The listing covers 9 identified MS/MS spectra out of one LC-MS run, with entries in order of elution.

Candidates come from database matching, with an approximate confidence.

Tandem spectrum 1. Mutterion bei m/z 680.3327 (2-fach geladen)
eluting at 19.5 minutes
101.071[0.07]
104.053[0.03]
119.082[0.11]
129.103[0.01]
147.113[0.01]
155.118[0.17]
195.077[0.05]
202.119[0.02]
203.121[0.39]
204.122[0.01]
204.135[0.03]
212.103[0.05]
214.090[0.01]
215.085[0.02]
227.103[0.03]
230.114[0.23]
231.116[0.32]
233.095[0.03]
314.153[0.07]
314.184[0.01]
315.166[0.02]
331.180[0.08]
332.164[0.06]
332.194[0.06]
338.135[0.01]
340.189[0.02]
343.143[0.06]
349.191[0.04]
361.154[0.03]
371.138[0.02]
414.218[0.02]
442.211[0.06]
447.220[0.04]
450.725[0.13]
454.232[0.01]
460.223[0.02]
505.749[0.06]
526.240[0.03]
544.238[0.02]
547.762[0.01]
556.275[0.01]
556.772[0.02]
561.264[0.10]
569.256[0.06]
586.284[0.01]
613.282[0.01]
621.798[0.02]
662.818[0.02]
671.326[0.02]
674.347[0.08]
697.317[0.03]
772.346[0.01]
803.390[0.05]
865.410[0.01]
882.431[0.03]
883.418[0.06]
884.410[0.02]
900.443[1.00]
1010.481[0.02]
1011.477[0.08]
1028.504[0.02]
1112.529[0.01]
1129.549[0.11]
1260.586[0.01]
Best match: VMTQPEINDQGK [very strong]
Modifications: none | Explained intensity: 83% | Organism: Photorhabdus laumondii
Matched peaks: y1 147.113; y2 204.135; y3 332.194; y4 447.220; y5 561.264; y6 674.347; y7 803.390; y8 900.443; y8++ 450.725; y10 1129.549; y11 1260.586; b2 231.116; b3 332.164; b4 460.223; y1-H2O 129.103; y3-H2O 314.184; y3-NH3 315.166; y5-NH3 544.238; y8-H2O 882.431; y8-NH3 883.418; y9-H2O++ 505.749; y10-NH3 1112.529; y10-H2O++ 556.275; y11-H2O++ 621.798; b3-H2O 314.153; b4-H2O 442.211; a2 203.121; prec-H2O++ 671.326; internal-TQ-CO 202.119; internal-TQ-H2O 212.103; internal-MT-H2O 215.085; internal-PE 227.103; internal-TQ 230.114; internal-MT 233.095; internal-PEI 340.189; internal-MTQ-H2O 343.143; internal-MTQ 361.154; internal-PEIN 454.232; internal-PEIND 569.256; internal-PEINDQ 697.317; imm Q 101.071; imm M 104.053; a2 isotope 204.122; y10-H2O++ isotope 556.772; y8-NH3 isotope 884.410

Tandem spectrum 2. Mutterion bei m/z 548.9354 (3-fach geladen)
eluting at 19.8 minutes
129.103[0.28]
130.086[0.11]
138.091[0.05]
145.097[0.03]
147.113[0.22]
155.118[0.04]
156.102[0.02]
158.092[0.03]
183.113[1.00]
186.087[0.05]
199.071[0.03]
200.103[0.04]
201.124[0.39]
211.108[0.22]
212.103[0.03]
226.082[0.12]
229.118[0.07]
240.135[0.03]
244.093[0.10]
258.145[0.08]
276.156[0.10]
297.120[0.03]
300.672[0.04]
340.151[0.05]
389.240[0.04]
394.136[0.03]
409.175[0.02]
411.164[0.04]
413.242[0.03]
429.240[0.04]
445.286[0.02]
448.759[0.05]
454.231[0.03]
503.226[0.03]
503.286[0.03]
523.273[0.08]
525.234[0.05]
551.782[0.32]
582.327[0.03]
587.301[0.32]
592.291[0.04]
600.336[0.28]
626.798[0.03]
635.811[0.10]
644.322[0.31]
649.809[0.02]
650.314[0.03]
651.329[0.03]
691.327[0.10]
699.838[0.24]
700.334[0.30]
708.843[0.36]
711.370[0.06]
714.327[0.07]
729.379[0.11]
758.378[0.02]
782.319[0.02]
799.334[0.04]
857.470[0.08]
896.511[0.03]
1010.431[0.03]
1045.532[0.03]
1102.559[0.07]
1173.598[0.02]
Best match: EVENAGGMKEPNLEK [very strong]
Modifications: none | Explained intensity: 71% | Organism: Photorhabdus laumondii
Matched peaks: y1 147.113; y2 276.156; y3 389.240; y4 503.286; y5 600.336; y5++ 300.672; y6 729.379; y7 857.470; y7++ 429.240; y9 1045.532; y9++ 523.273; y10 1102.559; y10++ 551.782; y11 1173.598; y11++ 587.301; y12++ 644.322; y13++ 708.843; y14++ 758.378; b2 229.118; y1-H2O 129.103; y1-NH3 130.086; y2-H2O 258.145; y5-H2O 582.327; y6-H2O 711.370; y12-NH3++ 635.811; y13-H2O++ 699.838; y13-NH3++ 700.334; b2-H2O 211.108; b3-H2O 340.151; b5-H2O 525.234; a2 201.124; internal-NA-CO 158.092; internal-NA 186.087; internal-PN 212.103; internal-EN-H2O 226.082; internal-EN 244.093; internal-EPNL 454.231

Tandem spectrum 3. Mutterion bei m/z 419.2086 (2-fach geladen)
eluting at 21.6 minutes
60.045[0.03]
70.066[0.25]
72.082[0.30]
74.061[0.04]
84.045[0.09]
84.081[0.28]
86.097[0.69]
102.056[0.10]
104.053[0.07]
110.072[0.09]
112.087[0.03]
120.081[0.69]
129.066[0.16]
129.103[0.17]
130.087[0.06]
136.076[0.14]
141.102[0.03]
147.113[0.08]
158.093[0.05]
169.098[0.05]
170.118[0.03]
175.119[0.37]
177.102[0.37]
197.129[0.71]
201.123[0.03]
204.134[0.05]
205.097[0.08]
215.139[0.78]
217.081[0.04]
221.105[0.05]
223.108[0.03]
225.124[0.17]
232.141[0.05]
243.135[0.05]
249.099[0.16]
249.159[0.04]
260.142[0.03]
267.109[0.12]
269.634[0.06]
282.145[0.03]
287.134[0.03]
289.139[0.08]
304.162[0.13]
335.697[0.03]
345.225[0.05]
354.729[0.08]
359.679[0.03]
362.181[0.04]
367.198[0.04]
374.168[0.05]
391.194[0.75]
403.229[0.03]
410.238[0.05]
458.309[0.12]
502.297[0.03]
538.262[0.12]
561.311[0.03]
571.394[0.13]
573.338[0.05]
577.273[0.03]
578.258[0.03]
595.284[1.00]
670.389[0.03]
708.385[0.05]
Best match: EIGFSER [very strong]
Modifications: none | Explained intensity: 61% | Organism: Photorhabdus laumondii
Matched peaks: y1 175.119; y2 304.162; y3 391.194; y4 538.262; y4++ 269.634; y5 595.284; b2 243.135; y1-NH3 158.093; y2-NH3 287.134; y3-NH3 374.168; y5-H2O 577.273; y5-NH3 578.258; y5-H2O++ 289.139; b2-H2O 225.124; b3-H2O 282.145; a1 102.056; a2 215.139; internal-GF-CO 177.102; internal-GF 205.097; internal-SE 217.081; imm S 60.045; imm E-H2O 84.045; imm L/I 86.097; imm R-NH3 112.087; imm F 120.081

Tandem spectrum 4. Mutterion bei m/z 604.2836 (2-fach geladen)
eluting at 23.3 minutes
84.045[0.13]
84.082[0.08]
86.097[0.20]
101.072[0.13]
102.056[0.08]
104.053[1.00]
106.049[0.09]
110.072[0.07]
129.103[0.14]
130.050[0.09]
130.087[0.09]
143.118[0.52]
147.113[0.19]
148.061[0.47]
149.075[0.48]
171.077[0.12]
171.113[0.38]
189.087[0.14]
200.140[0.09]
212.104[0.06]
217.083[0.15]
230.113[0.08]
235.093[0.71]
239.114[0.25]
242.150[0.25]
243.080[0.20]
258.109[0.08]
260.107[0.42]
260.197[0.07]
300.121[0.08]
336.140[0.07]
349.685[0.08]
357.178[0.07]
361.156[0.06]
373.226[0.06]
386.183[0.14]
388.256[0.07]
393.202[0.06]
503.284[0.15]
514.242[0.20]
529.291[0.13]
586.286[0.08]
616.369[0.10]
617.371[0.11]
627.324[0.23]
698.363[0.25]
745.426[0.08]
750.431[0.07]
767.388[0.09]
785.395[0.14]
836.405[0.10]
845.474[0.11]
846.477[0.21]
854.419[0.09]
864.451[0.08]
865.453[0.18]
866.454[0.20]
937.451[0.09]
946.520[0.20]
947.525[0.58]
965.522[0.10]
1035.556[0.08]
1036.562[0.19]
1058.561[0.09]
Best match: THFQLASSTSE [very strong]
Modifications: none | Explained intensity: 32% | Organism: Photorhabdus laumondii
Matched peaks: y1 148.061; y2 235.093; y3 336.140; b2 239.114; b3 386.183; b4 514.242; b5 627.324; b6 698.363; b6++ 349.685; b7 785.395; b7++ 393.202; y1-H2O 130.050; y2-H2O 217.083; b7-H2O 767.388; b8-H2O 854.419; imm E-H2O 84.045; imm L/I 86.097; imm Q 101.072; imm E 102.056; imm H 110.072

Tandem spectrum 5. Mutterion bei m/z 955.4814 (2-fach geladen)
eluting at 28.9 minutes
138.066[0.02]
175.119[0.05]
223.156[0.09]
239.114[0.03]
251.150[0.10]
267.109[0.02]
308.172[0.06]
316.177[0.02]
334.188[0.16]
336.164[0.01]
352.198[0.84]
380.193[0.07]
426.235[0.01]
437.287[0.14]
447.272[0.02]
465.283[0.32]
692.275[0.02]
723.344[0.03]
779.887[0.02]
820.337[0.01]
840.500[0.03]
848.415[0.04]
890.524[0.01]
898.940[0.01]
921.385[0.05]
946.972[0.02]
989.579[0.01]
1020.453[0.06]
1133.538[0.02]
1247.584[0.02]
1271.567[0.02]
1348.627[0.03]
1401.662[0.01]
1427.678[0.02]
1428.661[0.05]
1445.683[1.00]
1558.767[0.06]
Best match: ITHIPTNIVTQC[Carbamidomethyl]QNDR [very strong]
Modifications: carbamidomethylation on C12 | Explained intensity: 92% | Organism: Photorhabdus laumondii
Matched peaks: y1 175.119; y5 692.275; y6 820.337; y7 921.385; y8 1020.453; y9 1133.538; y10 1247.584; y11 1348.627; y12 1445.683; y12++ 723.344; y13 1558.767; y13++ 779.887; y14++ 848.415; y15++ 898.940; b3 352.198; b4 465.283; b9 989.579; y12-H2O 1427.678; y12-NH3 1428.661; b3-H2O 334.188; b4-H2O 447.272; a4 437.287; prec-NH3++ 946.972; internal-HI-CO 223.156; internal-TH 239.114; internal-HI 251.150; internal-IPTN 426.235

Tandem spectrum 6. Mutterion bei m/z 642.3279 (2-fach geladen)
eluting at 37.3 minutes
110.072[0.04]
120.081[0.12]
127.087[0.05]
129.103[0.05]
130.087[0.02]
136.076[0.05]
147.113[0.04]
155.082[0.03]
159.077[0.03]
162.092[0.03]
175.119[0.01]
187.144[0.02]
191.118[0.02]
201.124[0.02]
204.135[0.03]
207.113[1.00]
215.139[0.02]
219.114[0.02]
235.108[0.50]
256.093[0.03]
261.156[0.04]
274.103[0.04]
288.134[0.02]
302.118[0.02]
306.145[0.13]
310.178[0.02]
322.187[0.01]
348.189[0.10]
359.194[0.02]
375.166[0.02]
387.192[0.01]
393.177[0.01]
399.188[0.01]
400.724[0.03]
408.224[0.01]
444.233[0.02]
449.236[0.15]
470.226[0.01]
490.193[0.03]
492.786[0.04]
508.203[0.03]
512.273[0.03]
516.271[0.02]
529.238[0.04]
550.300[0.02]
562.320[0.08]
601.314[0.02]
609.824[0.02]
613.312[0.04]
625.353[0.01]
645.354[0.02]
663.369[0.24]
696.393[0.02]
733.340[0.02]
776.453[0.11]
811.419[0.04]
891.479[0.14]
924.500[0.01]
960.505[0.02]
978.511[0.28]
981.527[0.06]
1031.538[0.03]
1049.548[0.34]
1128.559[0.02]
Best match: SFASDITLTSGGK [very strong]
Modifications: none | Explained intensity: 84% | Organism: Photorhabdus laumondii
Matched peaks: y1 147.113; y2 204.135; y3 261.156; y4 348.189; y5 449.236; y6 562.320; y7 663.369; y8 776.453; y9 891.479; y10 978.511; y11 1049.548; b2 235.108; b3 306.145; b4 393.177; b5 508.203; y1-H2O 129.103; y1-NH3 130.087; y7-H2O 645.354; y10-H2O 960.505; y11-H2O 1031.538; y11-H2O++ 516.271; b3-H2O 288.134; b4-H2O 375.166; b5-H2O 490.193; a2 207.113; internal-AS 159.077; internal-IT-CO 187.144; internal-FA-CO 191.118; internal-IT 215.139; internal-FA 219.114; internal-ASD-H2O 256.093; internal-ASD 274.103; internal-LTSG 359.194; internal-ASDI 387.192; imm F 120.081

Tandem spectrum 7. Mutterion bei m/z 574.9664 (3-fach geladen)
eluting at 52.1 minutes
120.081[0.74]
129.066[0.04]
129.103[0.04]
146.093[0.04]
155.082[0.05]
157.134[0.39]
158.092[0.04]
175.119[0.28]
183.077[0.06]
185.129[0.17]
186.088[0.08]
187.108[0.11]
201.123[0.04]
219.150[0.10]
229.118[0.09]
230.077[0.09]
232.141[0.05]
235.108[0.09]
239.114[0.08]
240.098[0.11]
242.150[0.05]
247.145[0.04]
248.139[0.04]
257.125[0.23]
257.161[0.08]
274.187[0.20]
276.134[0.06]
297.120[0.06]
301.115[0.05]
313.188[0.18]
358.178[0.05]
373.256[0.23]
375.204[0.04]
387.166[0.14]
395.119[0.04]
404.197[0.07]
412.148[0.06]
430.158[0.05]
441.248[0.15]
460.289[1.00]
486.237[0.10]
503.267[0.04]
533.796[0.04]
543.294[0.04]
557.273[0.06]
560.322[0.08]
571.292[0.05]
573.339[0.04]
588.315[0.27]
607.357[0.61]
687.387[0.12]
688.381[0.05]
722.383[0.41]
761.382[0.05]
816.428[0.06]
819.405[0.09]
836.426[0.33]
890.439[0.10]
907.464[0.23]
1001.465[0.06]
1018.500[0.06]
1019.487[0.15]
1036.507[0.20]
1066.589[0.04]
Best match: AIQQFVEANDFSVVR [very strong]
Modifications: none | Explained intensity: 86% | Organism: Photorhabdus laumondii
Matched peaks: y1 175.119; y2 274.187; y3 373.256; y4 460.289; y5 607.357; y6 722.383; y7 836.426; y8 907.464; y9 1036.507; b2 185.129; b3 313.188; b4 441.248; b5 588.315; b6 687.387; b7 816.428; y1-NH3 158.092; y2-NH3 257.161; y7-NH3 819.405; y8-NH3 890.439; y9-H2O 1018.500; y9-NH3 1019.487; b5-NH3 571.292; a2 157.134; a5 560.322; internal-AN 186.088; internal-SV 187.108; internal-VE-CO 201.123; internal-FV-CO 219.150; internal-VE 229.118; internal-ND 230.077; internal-FS 235.108; internal-IQ 242.150; internal-FV 247.145; internal-QF-CO 248.139; internal-QQ 257.125; internal-QF 276.134; internal-AND 301.115; internal-QFV 375.204; internal-QQF 404.197; internal-EAND 430.158; internal-QQFV 503.267; imm F 120.081; b6 isotope 688.381

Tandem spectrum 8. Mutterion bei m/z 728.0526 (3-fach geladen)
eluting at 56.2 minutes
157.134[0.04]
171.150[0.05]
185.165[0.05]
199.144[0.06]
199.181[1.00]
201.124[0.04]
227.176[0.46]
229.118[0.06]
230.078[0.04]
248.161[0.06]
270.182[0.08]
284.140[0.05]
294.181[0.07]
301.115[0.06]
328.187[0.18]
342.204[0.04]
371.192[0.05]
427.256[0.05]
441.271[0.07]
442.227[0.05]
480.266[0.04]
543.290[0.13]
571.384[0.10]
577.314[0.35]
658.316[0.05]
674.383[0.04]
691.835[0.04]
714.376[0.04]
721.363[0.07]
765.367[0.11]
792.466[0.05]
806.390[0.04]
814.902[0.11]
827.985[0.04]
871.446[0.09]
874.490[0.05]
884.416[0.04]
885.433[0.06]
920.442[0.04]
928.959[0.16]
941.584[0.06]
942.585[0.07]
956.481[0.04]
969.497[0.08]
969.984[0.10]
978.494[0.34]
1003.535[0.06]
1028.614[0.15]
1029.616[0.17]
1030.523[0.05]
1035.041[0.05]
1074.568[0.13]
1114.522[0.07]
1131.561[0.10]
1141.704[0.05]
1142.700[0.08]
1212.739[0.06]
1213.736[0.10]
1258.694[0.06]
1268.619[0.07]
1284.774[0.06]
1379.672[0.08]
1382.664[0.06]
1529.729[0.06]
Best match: IIVDIVFNHTSTQHPWFK [very strong]
Modifications: none | Explained intensity: 60% | Organism: Photorhabdus laumondii
Matched peaks: y2 294.181; y3 480.266; y4 577.314; y5 714.376; y9 1131.561; y10 1268.619; y11 1382.664; y11++ 691.835; y12 1529.729; y12++ 765.367; y13++ 814.902; y14++ 871.446; y15++ 928.959; y16++ 978.494; y17++ 1035.041; b2 227.176; b4 441.271; y13-NH3++ 806.390; y15-NH3++ 920.442; y16-NH3++ 969.984; a2 199.181; internal-DI-CO 201.124; internal-DI 229.118; internal-PW 284.140; internal-IVD 328.187; internal-VDIV 427.256

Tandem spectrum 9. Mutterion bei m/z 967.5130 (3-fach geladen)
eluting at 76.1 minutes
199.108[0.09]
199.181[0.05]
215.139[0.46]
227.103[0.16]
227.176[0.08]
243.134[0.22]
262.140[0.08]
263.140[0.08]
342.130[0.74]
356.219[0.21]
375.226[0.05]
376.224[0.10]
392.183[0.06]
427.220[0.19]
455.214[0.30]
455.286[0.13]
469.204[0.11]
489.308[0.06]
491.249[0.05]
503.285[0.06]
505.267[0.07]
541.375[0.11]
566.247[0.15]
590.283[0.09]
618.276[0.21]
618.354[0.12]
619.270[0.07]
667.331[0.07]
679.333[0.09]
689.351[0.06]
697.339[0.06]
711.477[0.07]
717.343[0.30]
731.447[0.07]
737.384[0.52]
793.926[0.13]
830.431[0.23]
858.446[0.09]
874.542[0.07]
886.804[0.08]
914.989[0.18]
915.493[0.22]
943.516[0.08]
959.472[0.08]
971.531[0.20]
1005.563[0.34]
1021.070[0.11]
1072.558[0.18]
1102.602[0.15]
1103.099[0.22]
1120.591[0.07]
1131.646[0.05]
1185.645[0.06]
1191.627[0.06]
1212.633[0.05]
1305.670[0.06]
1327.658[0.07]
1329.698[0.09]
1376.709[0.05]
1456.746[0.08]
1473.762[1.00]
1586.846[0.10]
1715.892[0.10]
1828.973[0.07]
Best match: ELPEDIYVIIEIPANADPIKYEIDK [very strong]
Modifications: none | Explained intensity: 86% | Organism: Photorhabdus laumondii
Matched peaks: y2 262.140; y3 375.226; y5 667.331; y8 1005.563; y8++ 503.285; y9 1120.591; y10 1191.627; y11 1305.670; y12 1376.709; y13 1473.762; y13++ 737.384; y14 1586.846; y14++ 793.926; y15 1715.892; y15++ 858.446; y16 1828.973; y16++ 914.989; y17++ 971.531; y18++ 1021.070; y19++ 1102.602; y23++ 1329.698; y23+++ 886.804; b2 243.134; b6 697.339; b8 959.472; b9 1072.558; b10 1185.645; y13-NH3 1456.746; b5-H2O 566.247; b6-H2O 679.333; a2 215.139; internal-PE-CO 199.108; internal-II-CO 199.181; internal-PE 227.103; internal-II 227.176; internal-YV 263.140; internal-PED 342.130; internal-IIE 356.219; internal-IYV 376.224; internal-DIY 392.183; internal-LPED 455.214; internal-VIIE 455.286; internal-PANAD 469.204; internal-IYVI 489.308; internal-DIYV 491.249; internal-PEDIY 618.276; internal-PEDIYV 717.343; internal-PEDIY isotope 619.270; y16++ isotope 915.493; y19++ isotope 1103.099

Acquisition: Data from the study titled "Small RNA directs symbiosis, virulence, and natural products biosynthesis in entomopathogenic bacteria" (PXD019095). Taxon: Photorhabdus laumondii. The proteins underwent trypsin digestion. MS/MS acquired on Q Exactive.